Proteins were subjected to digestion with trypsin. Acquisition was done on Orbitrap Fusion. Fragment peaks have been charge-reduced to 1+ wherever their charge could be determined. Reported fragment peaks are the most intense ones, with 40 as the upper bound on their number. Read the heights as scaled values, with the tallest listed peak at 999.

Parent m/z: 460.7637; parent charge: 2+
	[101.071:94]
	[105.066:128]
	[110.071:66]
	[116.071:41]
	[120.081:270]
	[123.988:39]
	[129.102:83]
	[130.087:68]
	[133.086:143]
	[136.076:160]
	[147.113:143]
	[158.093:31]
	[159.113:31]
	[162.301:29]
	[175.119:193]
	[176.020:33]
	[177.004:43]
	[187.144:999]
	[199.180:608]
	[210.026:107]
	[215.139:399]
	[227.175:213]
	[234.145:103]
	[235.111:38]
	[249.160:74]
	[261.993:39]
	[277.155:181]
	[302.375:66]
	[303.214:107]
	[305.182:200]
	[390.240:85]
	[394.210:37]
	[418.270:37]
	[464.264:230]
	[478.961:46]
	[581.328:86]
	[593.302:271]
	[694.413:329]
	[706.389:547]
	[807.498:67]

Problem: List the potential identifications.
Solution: TLLEAFAR
Estimated confidence: 95%

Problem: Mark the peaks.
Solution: a2 187.144, int(LL-28) 199.180, y6 706.389, b2 215.139, y5 593.302, immonium F 120.081, y4 464.264, int(LL) 227.175, y1 175.119, y1-17 158.093